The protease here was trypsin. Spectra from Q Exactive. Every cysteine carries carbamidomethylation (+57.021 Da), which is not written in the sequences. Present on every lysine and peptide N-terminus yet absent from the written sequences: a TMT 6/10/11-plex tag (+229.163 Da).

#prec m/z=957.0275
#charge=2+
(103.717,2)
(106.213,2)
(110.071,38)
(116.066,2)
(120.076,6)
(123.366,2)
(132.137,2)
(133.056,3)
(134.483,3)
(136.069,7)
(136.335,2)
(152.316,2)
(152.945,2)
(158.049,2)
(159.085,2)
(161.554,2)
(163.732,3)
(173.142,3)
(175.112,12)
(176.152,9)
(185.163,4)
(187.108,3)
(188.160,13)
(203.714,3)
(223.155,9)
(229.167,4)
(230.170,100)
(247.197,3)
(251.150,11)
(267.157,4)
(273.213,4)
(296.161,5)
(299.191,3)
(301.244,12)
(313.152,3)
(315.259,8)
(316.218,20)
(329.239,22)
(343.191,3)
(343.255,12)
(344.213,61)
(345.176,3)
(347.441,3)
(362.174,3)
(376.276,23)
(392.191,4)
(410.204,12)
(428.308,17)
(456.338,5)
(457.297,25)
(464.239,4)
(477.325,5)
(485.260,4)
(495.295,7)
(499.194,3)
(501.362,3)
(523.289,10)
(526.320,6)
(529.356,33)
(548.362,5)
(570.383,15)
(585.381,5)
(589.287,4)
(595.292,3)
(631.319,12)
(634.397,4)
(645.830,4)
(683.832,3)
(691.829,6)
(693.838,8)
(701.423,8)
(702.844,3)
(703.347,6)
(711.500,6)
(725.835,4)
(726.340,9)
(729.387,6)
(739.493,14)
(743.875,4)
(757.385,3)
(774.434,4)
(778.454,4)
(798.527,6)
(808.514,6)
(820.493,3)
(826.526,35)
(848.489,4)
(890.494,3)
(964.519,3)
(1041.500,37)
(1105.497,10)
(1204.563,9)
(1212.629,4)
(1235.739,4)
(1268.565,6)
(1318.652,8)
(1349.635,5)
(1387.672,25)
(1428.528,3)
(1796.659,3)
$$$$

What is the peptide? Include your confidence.
NILMFTGETEATK, confident, 99%

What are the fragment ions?
376.276 -> y1 | 477.325 -> y2 | 548.362 -> y3 | 778.454 -> y5 | 964.519 -> y7 | 1212.629 -> y9 | 344.213 -> b1 | 457.297 -> b2 | 570.383 -> b3 | 701.423 -> b4 | 848.489 -> b5 | 316.218 -> a1 | 820.493 -> a5 | 230.170 -> intact tag

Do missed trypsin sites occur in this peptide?
Count: 0.

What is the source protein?
RNA polymerase-associated protein CTR9 homolog (CTR9, Q6PD62), residues 887 to 899.